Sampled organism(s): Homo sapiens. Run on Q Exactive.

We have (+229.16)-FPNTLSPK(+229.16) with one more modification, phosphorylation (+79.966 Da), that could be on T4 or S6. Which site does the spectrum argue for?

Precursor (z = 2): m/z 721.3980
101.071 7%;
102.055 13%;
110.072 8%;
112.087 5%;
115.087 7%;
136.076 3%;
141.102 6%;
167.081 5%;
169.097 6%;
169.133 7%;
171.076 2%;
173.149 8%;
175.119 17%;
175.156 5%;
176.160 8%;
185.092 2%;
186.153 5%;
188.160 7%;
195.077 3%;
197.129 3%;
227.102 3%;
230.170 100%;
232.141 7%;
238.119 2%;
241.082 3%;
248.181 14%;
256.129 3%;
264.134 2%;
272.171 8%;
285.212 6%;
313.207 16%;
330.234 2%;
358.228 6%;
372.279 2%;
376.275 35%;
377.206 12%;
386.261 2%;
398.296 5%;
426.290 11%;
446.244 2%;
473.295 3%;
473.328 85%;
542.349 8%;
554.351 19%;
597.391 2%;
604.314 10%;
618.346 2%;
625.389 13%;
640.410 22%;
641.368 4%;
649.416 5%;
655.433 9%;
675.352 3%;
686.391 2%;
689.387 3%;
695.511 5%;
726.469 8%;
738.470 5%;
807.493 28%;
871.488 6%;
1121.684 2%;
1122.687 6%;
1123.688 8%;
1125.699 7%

S6 carries the modification: (+229.16)-FPNTLS(+79.97)PK(+229.16). S6, not T4, is consistent with y4++ at 377.206 and b4+ at 689.387.

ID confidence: very strong
Peak assignments:
230.170  intact tag
376.275  y1+
377.206  y4++
473.328  y2+
542.349  y3-H3PO4+
655.433  y4-H3PO4+
689.387  b4+
871.488  b6-H3PO4+